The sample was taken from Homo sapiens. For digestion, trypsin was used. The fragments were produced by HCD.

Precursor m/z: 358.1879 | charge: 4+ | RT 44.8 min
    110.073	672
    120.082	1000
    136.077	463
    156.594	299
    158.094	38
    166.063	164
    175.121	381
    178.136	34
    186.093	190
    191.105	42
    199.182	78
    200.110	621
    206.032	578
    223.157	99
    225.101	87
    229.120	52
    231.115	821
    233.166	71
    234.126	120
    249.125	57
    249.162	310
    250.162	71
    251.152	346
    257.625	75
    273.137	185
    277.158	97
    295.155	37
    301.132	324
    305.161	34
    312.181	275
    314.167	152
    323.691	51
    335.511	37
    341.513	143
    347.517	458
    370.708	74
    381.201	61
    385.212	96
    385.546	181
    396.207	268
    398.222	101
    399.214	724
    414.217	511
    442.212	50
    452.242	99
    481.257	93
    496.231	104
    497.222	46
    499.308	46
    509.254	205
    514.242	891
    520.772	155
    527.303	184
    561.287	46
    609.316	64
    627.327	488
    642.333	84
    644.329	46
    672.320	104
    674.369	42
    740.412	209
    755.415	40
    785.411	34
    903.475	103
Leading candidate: EFIHYLLDSHR
Certainty: 99%
Modified residues: none | Share of listed intensity explained: 77% | Protein: Carbohydrate sulfotransferase 9 (CHST9, Q7L1S5) | Precursor neutral mass: 1428.722 Da
Fragment annotation:
imm. H 110.07
imm. F 120.08
imm. Y 136.08
y2²⁺ 156.59
y1-NH3 158.09
y1 175.12
y3-H2O²⁺ 191.11
y3²⁺ 200.11
internal-IH-CO 223.16
internal-SH 225.10
internal-LD 229.12
a2 249.13
internal-YL-CO 249.16
internal-IH 251.15
y4²⁺ 257.63
internal-HY-CO 273.14
internal-YL 277.16
y2-NH3 295.16
internal-HY 301.13
y5-H2O²⁺ 305.16
y2 312.18
y5²⁺ 314.17
y8³⁺ 347.52
y6²⁺ 370.71
y3-H2O 381.20
y9³⁺ 385.21
internal-FIH 398.22
y3 399.21
internal-IHY 414.22
y7²⁺ 452.24
y4-H2O 496.23
b4-H2O 509.25
y4 514.24
y8²⁺ 520.77
internal-IHYL 527.30
internal-FIHY 561.29
y5-H2O 609.32
y5 627.33
y10-NH3²⁺ 642.33
b5-H2O 672.32
y6 740.41
b6-H2O 785.41
y7 903.48